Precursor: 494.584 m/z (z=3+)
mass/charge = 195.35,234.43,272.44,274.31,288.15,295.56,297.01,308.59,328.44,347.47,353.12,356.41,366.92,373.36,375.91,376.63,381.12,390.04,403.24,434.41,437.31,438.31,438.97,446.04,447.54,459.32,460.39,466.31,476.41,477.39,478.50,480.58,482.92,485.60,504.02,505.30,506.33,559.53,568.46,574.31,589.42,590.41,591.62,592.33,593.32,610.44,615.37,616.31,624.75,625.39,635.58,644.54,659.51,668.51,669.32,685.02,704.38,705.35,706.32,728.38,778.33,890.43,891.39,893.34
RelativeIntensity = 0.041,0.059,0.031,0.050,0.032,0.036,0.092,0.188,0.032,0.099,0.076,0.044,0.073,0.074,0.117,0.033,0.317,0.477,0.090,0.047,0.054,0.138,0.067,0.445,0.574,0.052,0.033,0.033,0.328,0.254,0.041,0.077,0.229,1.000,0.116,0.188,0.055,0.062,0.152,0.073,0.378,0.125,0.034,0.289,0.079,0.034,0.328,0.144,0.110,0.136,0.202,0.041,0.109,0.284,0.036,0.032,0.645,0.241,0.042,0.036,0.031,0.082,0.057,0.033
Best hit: GHPAAASWDLELSK
How sure: 0.99
Mods: none
Calculated monoisotopic mass: 1480.7310 Da
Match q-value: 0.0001
Source protein: Uncharacterized protein (CHLRE_05g240850v5, A8J841)
Position in protein: 521-534
Measured neutral mass: 1480.730 Da
Residues the ladder does not order: G1-H2, P3-A6
Assigned peaks: 297.01 b7++, 390.04 b8++, 438.31 b9-H2O++, 446.04 y7++, 447.54 b9++, 459.32 y4-NH3, 476.41 y4, 504.02 b10++, 505.30 b6, 506.33 b6 iso1, 568.46 b11++, 574.31 b7-H2O, 589.42 y5, 590.41 y5 iso1, 592.33 b7, 593.32 b7 iso1, 624.75 b12++, 635.58 y12-H2O++, 644.54 y12++, 659.51 b13-H2O++, 668.51 b13++, 704.38 y6, 705.35 y6 iso1, 778.33 b8, 890.43 y7, 891.39 y7 iso1, 893.34 b9

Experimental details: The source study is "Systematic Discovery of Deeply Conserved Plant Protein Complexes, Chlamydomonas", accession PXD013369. The sample was prepared from Chlamydomonas reinhardtii. Conditions of this sample: run type: fraction series; material: whole cells; fraction: 50. Protease used: trypsin. Fragmented by CID. Fragment masses are of low resolution, good to about 0.5 m/z.